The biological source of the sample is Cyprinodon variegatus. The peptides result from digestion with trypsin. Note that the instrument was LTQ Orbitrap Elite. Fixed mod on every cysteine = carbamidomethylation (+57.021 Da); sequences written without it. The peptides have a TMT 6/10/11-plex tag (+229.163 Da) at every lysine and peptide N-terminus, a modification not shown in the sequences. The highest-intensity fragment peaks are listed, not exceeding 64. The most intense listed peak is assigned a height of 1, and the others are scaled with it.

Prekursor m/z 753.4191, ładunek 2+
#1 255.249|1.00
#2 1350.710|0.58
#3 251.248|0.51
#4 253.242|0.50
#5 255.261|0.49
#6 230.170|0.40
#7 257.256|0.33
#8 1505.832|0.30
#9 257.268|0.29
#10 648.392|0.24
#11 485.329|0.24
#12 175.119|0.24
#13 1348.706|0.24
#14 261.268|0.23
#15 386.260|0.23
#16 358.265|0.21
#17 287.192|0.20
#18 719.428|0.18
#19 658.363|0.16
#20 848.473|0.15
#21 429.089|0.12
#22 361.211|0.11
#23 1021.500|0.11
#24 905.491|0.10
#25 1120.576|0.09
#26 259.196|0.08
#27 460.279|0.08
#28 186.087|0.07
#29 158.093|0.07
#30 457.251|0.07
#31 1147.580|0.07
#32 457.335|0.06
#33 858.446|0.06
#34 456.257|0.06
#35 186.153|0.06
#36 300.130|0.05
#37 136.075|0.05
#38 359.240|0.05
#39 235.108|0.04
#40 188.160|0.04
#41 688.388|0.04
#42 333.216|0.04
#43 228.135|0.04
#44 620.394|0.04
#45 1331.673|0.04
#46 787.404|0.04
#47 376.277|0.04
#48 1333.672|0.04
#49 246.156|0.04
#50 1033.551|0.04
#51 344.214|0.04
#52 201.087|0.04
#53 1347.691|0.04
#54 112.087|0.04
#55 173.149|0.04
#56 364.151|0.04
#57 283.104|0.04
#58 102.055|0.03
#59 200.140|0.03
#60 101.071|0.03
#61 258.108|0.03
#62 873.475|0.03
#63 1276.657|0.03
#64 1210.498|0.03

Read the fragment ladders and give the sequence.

Precursor record: m/z 753.4191 | charge 2+ | neutral mass 1504.824 Da.

y series, C-terminal residue first, counted from water plus a proton (19.018):
y1 175.119: +156.101 = R
y2 246.156: +71.037 = A
y3 359.240: +113.084 = L/I
y(n) 658.363: +299.123 = residues left unassigned
y(n) 787.404: +129.041 = E
y(n) 858.446: +71.042 = A
y(n) 1021.500: +163.054 = Y
y(n) 1120.576: +99.076 = V
Delta (MH+ - last y): 385.25 = a gap that fits R, or G + V, after taking off the terminal +229.16 (order open)

Reading the b ions from the N-terminus, with a proton (1.007) as the start:
b1 287.192: +286.185 = G with the terminal +229.16
b2 386.260: +99.068 = V
b3 485.329: +99.069 = V
b4 648.392: +163.063 = Y
b5 719.428: +71.036 = A
b6 848.473: +129.045 = E
b7 905.491: +57.018 = G
b8 1033.551: +128.060 = Q

Given the precursor mass, the b ion at 1033.551 and the y ion at 359.240 break bonds that are 114.05 apart: N

Assigned peptide GVVYAEGQNLAR, theoretical mass 1504.820 Da. The steps do not tell L from I, so the letters chosen there are not shown by the ladders.

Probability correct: 99%
Fragment matches: y1 +R (175.119); y2 +A (246.156); y3 +L (359.240); y6 +GQN (658.363); y7 +E (787.404); y8 +A (858.446); y9 +Y (1021.500); y10 +V (1120.576); b1 +G (287.192); b2 +V (386.260); b3 +V (485.329); b4 +Y (648.392); b5 +A (719.428); b6 +E (848.473); b7 +G (905.491); b8 +Q (1033.551); y1-NH3 (158.093); y4-NH3 (456.257); a1 (259.196); a2 (358.265); a3 (457.335); a4 (620.394); parent (1505.832); internal-AEG (258.108); internal-GQN (300.130); internal-YAE (364.151); imm Q (101.071); imm E (102.055); imm R-NH3 (112.087); imm Y (136.075); cleaved tag (230.170)